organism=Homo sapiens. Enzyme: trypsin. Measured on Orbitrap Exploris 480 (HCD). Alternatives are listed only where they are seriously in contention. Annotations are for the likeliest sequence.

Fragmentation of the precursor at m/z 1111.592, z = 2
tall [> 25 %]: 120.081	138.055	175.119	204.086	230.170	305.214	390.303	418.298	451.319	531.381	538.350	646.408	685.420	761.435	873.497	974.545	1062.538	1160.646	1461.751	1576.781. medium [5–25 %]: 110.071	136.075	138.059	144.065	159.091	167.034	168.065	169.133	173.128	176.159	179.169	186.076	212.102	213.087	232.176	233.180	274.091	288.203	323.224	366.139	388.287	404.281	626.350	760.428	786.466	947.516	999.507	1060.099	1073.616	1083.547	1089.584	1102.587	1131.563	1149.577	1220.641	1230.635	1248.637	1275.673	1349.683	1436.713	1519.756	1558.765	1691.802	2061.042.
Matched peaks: y_1 (451.32); y_2 (538.35); y_3 (685.42); y_4 (786.47); y_5 (873.50); y_6 (974.55); y_7 (1073.62); y_8 (1160.65); y_9 (1275.67); y_10 (1461.75); y_11 (1576.78); y_12 (1691.80); b_1 (418.30); b_2 (531.38); b_3 (646.41); b_4 (761.44); b_5 (947.52); b_6 (1062.54); b_7 (1149.58); b_8 (1248.64); b_9 (1349.68); b_10 (1436.71); y_11-H2O (1558.77); b_7-H2O (1131.56); b_8-H2O (1230.64); b_11-H2O (1519.76); a_1 (390.30); a_8 (1220.64); prec-H2O^2 (1102.59); F immonium (120.08); W immonium (159.09); intact tag (305.21)
Possible sequences:
* (+304.21)-LLDN(+0.98)WDSVTSTFSK(+304.21) | 99%
PTMs: a TMTpro tag on the N-terminus, deamidation on N4 and a TMTpro tag on K14 | Molecular formula: C88[13C]14H158N18[15N]4O32 | Monoisotopic mass: 2221.1764 Da | Intensity explained: 66% | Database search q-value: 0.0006 | Source protein: Apolipoprotein A-I (APOA1, P02647) | Observed mass: 2221.169 Da | Residues whose order the peaks leave open: none